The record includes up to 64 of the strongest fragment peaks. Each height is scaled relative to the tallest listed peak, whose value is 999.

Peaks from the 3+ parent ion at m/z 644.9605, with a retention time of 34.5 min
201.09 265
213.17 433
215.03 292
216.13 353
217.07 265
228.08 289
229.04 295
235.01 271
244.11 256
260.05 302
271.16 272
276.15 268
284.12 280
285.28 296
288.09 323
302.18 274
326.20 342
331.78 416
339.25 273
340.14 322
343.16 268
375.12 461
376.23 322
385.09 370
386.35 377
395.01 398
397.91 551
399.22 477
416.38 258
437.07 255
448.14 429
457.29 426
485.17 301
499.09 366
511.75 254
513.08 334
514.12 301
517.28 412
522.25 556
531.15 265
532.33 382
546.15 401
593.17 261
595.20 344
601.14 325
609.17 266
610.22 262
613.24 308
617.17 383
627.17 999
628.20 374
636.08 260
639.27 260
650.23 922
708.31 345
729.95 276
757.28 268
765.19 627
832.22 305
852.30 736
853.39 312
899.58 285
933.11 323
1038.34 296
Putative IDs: {"GDLHM(ox)HSTWSDGAFSIR": "99%"}
Mods: oxidation on M5
Chemical formula: C83H121N25O27S
Precursor error: +0.6 ppm
Matched intensity: 23%
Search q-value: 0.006
Protein match: DNA polymerase/3'-5' exonuclease PolX (polX, P94544)
Protein's organism: Bacillus subtilis
Neutral mass: 1931.860 Da
Stretches of unproven order: G1-T8, I16-R17
Fragment annotation: 271.16 (y2-NH3) | 288.09 (y2) | 375.12 (y3) | 448.14 (b8^2+) | 522.25 (y4) | 593.17 (y5) | 650.23 (y6) | 765.19 (y7) | 852.30 (y8) | 853.39 (y8 isotope) | 1038.34 (y9)

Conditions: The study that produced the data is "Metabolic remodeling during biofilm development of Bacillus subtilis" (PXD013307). Organism: Bacillus subtilis subsp. subtilis NCIB 3610 = ATCC 6051 = DSM 10. Sample conditions: strain: NCIB 3610; material: pellicle biofilm cells; time: 32 h. The protease used was trypsin. MS2 fragmentation method: HCD. MS2 resolution: low (0.5 m/z tolerance).